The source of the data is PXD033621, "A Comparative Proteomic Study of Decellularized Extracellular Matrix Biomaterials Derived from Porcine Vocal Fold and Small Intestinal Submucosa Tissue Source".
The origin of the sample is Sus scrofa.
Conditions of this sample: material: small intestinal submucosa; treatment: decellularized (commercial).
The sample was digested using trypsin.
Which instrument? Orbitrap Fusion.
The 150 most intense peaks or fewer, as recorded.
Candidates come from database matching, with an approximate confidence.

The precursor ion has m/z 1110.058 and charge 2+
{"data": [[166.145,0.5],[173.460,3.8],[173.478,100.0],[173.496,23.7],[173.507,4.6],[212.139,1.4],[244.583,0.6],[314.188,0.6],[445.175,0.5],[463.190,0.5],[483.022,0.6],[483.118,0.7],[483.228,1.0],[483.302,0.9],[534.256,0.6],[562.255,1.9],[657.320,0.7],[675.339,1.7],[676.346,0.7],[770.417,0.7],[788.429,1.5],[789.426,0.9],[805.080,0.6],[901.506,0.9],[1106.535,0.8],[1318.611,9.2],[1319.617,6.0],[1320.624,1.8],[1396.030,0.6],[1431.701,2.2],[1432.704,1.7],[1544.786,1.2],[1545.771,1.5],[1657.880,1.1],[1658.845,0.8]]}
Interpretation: DLSM[+15.9949]VILLPDSIEDESTGLR - 60%; or something unlisted - 40%
Precursor neutral mass: 2218.101 Da
Fragment annotation: 1106.535 -> y10, 1318.611 -> y12, 1431.701 -> y13, 1544.786 -> y14, 1657.880 -> y15, 463.190 -> b4, 562.255 -> b5, 675.339 -> b6, 788.429 -> b7, 901.506 -> b8, 445.175 -> b4-H2O, 770.417 -> b7-H2O, 676.346 -> b6 iso1, 789.426 -> b7 iso1, 1319.617 -> y12 iso1, 1320.624 -> y12 iso2, 1432.704 -> y13 iso1